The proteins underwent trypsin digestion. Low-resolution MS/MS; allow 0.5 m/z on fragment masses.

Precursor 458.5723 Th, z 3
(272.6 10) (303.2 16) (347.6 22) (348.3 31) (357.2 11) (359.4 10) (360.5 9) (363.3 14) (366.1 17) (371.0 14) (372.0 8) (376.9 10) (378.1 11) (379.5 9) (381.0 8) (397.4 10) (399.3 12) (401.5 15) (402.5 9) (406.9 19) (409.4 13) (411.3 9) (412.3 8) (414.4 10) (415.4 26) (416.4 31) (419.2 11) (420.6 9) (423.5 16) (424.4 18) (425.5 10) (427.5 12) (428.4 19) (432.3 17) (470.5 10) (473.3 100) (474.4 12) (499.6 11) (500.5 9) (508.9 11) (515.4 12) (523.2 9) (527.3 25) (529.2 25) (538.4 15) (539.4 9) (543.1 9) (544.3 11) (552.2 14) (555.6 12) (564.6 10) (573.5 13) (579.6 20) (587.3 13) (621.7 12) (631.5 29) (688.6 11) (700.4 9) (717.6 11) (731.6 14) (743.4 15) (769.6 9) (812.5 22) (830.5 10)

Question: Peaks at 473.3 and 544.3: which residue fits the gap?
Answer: Measured gap 71.0 versus residue mass 71.0: a match to alanine (A).

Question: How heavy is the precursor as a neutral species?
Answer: The calculation (m/z − 1.00728) × 3 returns 1372.695 Da.

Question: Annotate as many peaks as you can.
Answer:
y4 473.3
y3 416.4
y6 631.5
y8 2+ 424.4
y2 303.2
b7 743.4
b4 399.3
y4 isotope 474.4
y5 544.3
y7 2+ 381.0

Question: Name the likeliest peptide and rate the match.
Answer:
* LGEVQSESAGIQR, 99%

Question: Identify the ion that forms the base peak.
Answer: mz=473.3; ion=y4; description=the last 4 residues (GIQR), charge 1+

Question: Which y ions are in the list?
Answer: y2, y3, y4, y5, y6, y7 and y8.